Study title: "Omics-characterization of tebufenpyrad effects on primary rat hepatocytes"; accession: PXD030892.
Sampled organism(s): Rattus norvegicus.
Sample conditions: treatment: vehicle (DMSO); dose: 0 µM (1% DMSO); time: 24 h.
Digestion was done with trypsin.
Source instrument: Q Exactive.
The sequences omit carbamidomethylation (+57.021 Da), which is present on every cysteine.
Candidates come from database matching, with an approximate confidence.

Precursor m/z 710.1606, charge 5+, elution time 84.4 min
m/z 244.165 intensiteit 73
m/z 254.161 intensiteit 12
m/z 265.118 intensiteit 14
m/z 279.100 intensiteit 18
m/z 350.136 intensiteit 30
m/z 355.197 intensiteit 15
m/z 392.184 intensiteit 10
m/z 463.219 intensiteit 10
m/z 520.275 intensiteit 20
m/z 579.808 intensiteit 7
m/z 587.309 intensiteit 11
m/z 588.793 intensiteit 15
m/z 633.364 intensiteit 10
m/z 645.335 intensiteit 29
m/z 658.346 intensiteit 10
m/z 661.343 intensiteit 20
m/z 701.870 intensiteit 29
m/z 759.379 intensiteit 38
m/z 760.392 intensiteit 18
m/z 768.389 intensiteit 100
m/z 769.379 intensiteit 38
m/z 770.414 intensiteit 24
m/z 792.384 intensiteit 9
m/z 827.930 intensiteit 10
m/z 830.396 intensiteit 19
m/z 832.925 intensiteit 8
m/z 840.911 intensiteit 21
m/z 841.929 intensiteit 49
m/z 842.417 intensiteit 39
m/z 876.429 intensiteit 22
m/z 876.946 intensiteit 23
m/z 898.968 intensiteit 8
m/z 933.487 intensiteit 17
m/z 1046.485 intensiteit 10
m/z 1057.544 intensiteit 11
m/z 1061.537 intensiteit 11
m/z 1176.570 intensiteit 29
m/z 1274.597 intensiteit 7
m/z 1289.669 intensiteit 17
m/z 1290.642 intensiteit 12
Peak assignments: y2 +PK (244.165), y4 +FE (520.275), y5 +I (633.364), y6 +H (770.414), y7 +Y (933.487), y8 +Q (1061.537), y9 +D (1176.570), y9²⁺ (588.793), y10 +L (1289.669), y10²⁺ (645.335), y11²⁺ +I (701.870), y12²⁺ +D (759.379), y13²⁺ +Y (840.911), y14²⁺ +A (876.429), b2 +RP (254.161), b4 +WF (587.309), b5 +A (658.346), b7 +GD (830.396), b9 +KV (1057.544), b10²⁺ +T (579.808), b11²⁺ +Y (661.343), b13²⁺ +VD (768.389), b14²⁺ +F (841.929), y3-H2O (355.197), b14-H2O²⁺ (832.925), TY internal (265.118), YD internal (279.100), AYD internal (350.136), YDI internal (392.184), LAYD internal (463.219)
ID: RPWFAGDKVTYVDFLAYDILDQYHIFEPK, probability 0.99
Monoisotopic mass: 3545.7660 Da
Error: +0.2 ppm
Intensity explained: 80%
Bonds covered: 21 of 28
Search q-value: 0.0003
Measured neutral mass: 3545.767 Da
Residues whose order the peaks leave open: R1-P2, W3-F4, G6-D7, K8-V9, V12-D13, F26-E27, P28-K29